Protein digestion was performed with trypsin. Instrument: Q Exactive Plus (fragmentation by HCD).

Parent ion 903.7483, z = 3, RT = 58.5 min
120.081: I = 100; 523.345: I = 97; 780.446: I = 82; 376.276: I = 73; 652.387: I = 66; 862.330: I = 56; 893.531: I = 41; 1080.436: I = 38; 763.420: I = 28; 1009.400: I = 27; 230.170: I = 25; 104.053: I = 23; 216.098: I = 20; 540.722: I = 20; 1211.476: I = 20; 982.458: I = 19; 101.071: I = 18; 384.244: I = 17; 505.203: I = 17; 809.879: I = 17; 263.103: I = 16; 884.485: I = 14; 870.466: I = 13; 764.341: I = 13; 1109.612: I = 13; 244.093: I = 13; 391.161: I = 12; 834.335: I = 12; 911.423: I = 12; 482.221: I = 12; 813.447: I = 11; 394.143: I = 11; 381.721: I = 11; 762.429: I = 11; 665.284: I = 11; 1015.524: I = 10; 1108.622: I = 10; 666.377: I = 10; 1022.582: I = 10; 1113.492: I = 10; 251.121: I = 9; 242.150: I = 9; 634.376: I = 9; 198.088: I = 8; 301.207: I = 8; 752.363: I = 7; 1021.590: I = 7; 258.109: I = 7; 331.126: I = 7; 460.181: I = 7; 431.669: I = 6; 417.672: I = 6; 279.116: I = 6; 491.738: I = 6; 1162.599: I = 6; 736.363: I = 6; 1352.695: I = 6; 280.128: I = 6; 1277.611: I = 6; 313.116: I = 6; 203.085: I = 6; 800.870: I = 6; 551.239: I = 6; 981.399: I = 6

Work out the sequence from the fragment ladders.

The 3+ precursor ion, m/z 903.7483, has neutral mass 2708.223 Da.

y ions read from the C-terminal end; the starting point is water plus a proton (19.018):
y1 376.276: +357.258 = K(+229.16)
y2 523.345: +147.069 = F
y3 652.387: +129.042 = E
y4 780.446: +128.059 = Q
y5 893.531: +113.085 = L/I
y6 1021.590: +128.059 = Q
y7 1108.622: +87.032 = S
From the final y ion to the full peptide (MH+): 1600.61 = an unread stretch

b-ion ladder, read starting at the N-terminus, from a single proton (1.007):
b1 301.207: +300.200 = A with the terminal +229.16
b2 482.221: +181.014 = T(+79.97)
b ion 862.330: +380.109 = an unread stretch
b ion 1009.400: +147.070 = F
b ion 1080.436: +71.036 = A
b ion 1211.476: +131.040 = M

The complement of y 1108.622 lies 390.14 from b 1211.476: an unread stretch

Together the steps give [TMT6plex]-AT[Phospho][380.109 Da]FAM[390.14 Da]SQLQEFK[TMT6plex], with each open stretch written as its mass. Read L as L or I.

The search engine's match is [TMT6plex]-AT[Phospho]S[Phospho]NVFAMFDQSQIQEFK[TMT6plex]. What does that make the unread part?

380.109 = S[Phospho]NV (calculated 380.110)
390.14 = FDQ (calculated 390.154)
The peptide's calculated mass is 2708.236 Da.

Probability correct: 0.90
Peak annotations:
immonium F 120.081
y2 523.345
y4 780.446
y1 376.276
y3 652.387
b5 862.330
y5 893.531
b7 1080.436
y4-NH3 763.420
b6 1009.400
whole tag 230.170
immonium M 104.053
internal-QS 216.098
b8 1211.476
b7-H3PO4 982.458
immonium Q 101.071
b2-H3PO4 384.244
internal-FD 263.103
internal-DQ 244.093
internal-FDQ 391.161
a5 834.335
b6-H3PO4 911.423
b2 482.221
internal-MFD 394.143
y4-H2O++ 381.721
y4-H2O 762.429
b4-H3PO4 665.284
y7 1108.622
b8-H3PO4 1113.492
internal-MF-CO 251.121
internal-QI 242.150
y3-H2O 634.376
internal-QS-H2O 198.088
b1 301.207
y6 1021.590
internal-QE 258.109
internal-DQS 331.126
internal-MF 279.116
internal-DQS-H2O 313.116
internal-AM 203.085
b3-H3PO4 551.239
a6 981.399